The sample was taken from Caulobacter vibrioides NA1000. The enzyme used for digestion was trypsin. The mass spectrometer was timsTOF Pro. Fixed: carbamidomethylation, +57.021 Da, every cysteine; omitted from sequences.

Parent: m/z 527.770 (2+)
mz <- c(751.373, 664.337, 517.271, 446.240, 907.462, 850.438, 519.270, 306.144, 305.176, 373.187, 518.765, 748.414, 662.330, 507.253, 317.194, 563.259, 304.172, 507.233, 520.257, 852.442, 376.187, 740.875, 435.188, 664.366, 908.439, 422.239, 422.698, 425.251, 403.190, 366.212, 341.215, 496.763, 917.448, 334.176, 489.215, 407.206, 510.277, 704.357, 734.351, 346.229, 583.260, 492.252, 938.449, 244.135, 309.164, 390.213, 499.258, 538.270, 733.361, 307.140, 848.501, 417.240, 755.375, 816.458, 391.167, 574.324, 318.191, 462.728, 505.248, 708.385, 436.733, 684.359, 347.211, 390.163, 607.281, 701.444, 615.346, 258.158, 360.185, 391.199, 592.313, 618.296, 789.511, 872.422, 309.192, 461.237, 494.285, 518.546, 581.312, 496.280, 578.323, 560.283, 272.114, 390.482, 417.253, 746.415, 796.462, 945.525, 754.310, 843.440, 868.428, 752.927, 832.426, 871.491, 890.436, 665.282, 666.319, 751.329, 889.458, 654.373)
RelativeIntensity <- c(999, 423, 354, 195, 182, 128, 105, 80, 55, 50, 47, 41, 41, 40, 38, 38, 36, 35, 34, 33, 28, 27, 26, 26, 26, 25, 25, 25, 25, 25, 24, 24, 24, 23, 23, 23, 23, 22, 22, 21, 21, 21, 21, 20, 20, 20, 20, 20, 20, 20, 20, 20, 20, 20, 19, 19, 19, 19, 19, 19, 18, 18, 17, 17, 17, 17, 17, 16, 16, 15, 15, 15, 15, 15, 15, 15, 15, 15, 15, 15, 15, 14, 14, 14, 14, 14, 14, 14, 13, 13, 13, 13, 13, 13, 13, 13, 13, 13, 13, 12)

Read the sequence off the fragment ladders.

The precursor ion at m/z 527.770 carries charge 2+, so its neutral mass is 1053.525 Da.

In the y series, reading runs from the C-terminus and begins at water plus a proton (19.018):
y ion 317.194: +298.176 = a gap (residues unknown)
y ion 446.240: +129.046 = E
y ion 517.271: +71.031 = A
y ion 664.337: +147.066 = F
y ion 751.373: +87.036 = S
y ion 850.438: +99.065 = V
y ion 907.462: +57.024 = G
Going from the last y ion to the whole peptide (MH+): 147.07 = F

Series: b; read from: N-terminus; start: a proton (1.007):
b ion 391.199: +390.192 = a gap (residues unknown)
b ion 538.270: +147.071 = F

Partial sequence: FGVSFAE(298.176 Da).

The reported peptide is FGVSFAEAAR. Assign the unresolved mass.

AAR weighs 298.175, for the gap of 298.176.
Total: 1053.524 Da calculated, 1053.525 Da from the precursor.

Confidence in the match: 99%
Peak annotations: 751.373 (y7+); 664.337 (y6+); 517.271 (y5+); 446.240 (y4+); 907.462 (y9+); 850.438 (y8+); 306.144 (int(SFA)); 373.187 (b4-H2O+); 518.765 (parent-H2O++); 317.194 (y3+); 520.257 (b5-H2O+); 376.187 (y7++); 435.188 (int(SFAE)); 334.176 (int(VSF)); 734.351 (y7-NH3+); 499.258 (y5-H2O+); 538.270 (b5+); 733.361 (y7-H2O+); 391.199 (b4+); 832.426 (y8-H2O+); 890.436 (y9-NH3+); 889.458 (y9-H2O+)